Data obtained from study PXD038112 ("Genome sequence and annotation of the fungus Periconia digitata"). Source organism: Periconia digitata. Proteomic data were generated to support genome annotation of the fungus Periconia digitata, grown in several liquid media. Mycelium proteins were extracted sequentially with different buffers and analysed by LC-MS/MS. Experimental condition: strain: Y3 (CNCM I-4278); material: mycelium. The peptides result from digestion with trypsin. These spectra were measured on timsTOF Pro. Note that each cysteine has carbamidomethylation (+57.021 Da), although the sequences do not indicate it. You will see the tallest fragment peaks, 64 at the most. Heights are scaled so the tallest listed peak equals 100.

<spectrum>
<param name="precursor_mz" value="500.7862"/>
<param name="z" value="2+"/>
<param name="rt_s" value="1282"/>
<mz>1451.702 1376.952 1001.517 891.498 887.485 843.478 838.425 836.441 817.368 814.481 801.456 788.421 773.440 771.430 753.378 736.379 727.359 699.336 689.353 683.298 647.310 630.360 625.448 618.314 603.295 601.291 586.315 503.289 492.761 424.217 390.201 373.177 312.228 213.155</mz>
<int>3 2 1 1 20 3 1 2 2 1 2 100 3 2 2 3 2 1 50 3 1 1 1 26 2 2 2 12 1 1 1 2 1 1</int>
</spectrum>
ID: IVVADLGGTR (confidence 0.99)
Formula: C43H77N13O14
Error: -13.4 ppm
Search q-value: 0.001
Protein's organism: Periconia digitata
Labelled peaks: 390.201 [y_4], 503.289 [y_5], 618.314 [y_6], 689.353 [y_7], 788.421 [y_8], 887.485 [y_9], 213.155 [b_2], 312.228 [b_3], 373.177 [y_4-NH3], 601.291 [y_6-NH3]